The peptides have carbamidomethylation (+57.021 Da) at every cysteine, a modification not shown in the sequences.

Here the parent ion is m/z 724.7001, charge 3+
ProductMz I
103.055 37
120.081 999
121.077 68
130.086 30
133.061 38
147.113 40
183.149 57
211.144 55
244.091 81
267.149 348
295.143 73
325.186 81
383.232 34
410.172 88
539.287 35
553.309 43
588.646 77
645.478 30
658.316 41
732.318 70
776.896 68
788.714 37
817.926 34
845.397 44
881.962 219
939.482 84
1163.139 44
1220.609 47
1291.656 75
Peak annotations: 120.08 -> imm. F | 130.09 -> y1-NH3 | 147.11 -> y1 | 183.15 -> int. PL-CO | 211.14 -> int. PL | 267.15 -> a2 | 295.14 -> b2 | 325.19 -> int. PLN | 410.17 -> b3 | 553.31 -> y9++ | 658.32 -> int. PLNFAD | 776.90 -> y13++ | 881.96 -> y15++ | 939.48 -> y16++ | 1291.66 -> y11
Leading candidate: FFDPLNFADTEEKKETLK, 0.90
Molecular formula: C100H150N22O32; Calculated mass: 2171.0787 Da; Mass error: -0.1 ppm; Share of listed intensity explained: 77%; Bond coverage: 6 of 17; Protein: Chlorophyll a-b binding protein, chloroplastic (LOC112281442, A9U3M1); Precursor neutral mass: 2171.078 Da

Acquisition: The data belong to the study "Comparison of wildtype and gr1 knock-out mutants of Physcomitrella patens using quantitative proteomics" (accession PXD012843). Source organism: Physcomitrium patens. Conditions of this sample: material: protonema; treatment: low light; mixed genotypes: wild type background (plastid roGFP2 sensor line) and gr1 knockout. The digest was prepared with trypsin. Run on Q Exactive, fragmented with HCD.